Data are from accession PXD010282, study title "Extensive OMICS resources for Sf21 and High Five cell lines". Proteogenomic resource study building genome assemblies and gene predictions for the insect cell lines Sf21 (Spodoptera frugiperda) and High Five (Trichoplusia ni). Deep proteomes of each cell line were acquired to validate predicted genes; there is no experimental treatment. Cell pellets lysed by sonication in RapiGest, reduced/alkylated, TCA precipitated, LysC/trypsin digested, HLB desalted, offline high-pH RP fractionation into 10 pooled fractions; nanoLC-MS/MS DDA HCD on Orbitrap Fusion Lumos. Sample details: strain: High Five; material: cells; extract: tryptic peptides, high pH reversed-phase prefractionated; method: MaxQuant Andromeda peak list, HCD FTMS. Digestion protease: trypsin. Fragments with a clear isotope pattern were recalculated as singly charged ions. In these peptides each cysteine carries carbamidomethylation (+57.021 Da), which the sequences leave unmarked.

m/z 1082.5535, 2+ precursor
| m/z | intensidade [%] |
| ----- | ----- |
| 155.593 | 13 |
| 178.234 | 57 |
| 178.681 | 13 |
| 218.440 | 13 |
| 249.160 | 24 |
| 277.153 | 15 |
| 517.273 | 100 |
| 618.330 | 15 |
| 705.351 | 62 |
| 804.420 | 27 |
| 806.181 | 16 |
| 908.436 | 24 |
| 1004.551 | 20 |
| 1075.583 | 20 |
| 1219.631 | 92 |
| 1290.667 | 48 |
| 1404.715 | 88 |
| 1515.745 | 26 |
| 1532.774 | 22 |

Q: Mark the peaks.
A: 517.27 y5; 1219.63 y13; 1404.72 y15; 705.35 y7; 1290.67 y14; 804.42 y8; 1515.75 y16-NH3; 249.16 a2; 1532.77 y16; 1075.58 y11; 1004.55 y10; 618.33 y6; 277.15 b2

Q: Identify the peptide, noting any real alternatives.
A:
- YLLNQQNAGSASLVSTPSASR	0.99

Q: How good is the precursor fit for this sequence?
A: The calculated m/z is 1082.5533, so the error is +0.2 ppm.